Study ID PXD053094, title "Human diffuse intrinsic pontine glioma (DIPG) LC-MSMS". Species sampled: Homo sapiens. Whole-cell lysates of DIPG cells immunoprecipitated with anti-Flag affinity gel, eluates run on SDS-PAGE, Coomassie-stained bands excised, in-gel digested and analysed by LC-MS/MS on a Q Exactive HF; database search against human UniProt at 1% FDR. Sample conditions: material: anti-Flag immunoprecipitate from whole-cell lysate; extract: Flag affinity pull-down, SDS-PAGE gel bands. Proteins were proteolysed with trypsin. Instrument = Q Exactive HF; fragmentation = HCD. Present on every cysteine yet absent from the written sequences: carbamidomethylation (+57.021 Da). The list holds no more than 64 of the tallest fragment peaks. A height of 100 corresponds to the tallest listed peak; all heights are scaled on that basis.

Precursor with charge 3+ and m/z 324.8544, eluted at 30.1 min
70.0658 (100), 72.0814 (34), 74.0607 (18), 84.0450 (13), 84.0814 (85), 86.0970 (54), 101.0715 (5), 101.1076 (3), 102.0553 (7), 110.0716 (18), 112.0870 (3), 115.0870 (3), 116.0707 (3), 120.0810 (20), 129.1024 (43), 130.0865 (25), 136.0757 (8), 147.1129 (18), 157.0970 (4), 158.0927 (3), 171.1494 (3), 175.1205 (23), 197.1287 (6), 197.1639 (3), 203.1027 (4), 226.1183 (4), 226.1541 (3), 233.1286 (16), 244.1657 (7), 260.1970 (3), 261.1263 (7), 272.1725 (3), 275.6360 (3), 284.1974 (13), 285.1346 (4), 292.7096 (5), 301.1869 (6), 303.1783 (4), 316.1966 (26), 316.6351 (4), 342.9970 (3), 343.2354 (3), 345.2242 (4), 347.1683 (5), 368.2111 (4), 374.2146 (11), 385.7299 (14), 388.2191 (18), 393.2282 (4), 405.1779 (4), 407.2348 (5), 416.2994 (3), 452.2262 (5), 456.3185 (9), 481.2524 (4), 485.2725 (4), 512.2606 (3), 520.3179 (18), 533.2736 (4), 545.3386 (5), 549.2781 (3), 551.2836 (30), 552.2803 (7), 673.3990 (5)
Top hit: TTPQELKR [99%]
Mass error: +1.4 ppm; Intensity explained: 44%; Backbone bonds with an ion: 5 of 7; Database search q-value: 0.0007; Organism: Homo sapiens; Observed mass: 971.541 Da
Fragment annotation: y1 175.1205; y3 416.2994; y4 545.3386; y5 673.3990; y6++ 385.7299; b2 203.1027; y1-NH3 158.0927; a1 74.0607; imm. P 70.0658; imm. E-H2O 84.0450; imm. K-NH3 84.0814; imm. L/I 86.0970; imm. Q 101.0715; imm. K 101.1076; imm. E 102.0553; imm. R-NH3 112.0870